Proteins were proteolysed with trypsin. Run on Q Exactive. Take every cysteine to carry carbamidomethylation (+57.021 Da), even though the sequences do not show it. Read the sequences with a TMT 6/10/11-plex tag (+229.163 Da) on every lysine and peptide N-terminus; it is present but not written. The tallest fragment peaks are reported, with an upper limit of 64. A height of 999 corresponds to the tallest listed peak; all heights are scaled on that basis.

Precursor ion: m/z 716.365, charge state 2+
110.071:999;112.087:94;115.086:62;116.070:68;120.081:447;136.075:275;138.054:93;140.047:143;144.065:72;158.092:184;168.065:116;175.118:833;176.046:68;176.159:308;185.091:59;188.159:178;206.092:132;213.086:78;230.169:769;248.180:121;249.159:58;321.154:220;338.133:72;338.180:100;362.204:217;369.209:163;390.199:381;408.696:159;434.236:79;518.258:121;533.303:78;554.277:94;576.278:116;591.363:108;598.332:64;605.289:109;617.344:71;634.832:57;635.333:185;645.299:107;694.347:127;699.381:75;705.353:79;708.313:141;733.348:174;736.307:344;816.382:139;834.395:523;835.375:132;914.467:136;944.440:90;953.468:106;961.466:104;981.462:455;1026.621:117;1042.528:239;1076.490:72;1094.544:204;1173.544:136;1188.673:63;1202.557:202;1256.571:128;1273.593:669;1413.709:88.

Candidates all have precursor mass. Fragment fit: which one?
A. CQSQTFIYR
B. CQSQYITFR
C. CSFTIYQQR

Best fit: A
Match counts for b and y ions: 13 for A, 8 for B and 3 for C.

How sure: confident
Annotation:
ion	m/z
y(1)	175.118
y(2)	338.180
y(4)	598.332
y(5)	699.381
y(7)	914.467
y(8)	1042.528
b(1)	390.199
b(2)	518.258
b(3)	605.289
b(4)	733.348
b(5)	834.395
b(6)	981.462
b(7)	1094.544
y(1)-NH3	158.092
y(2)-NH3	321.154
y(3)-NH3	434.236
b(5)-H2O	816.382
a(1)	362.204
a(4)	705.353
a(6)	953.468
immonium R-NH3	112.087
immonium F	120.081
immonium Y	136.075
whole tag	230.169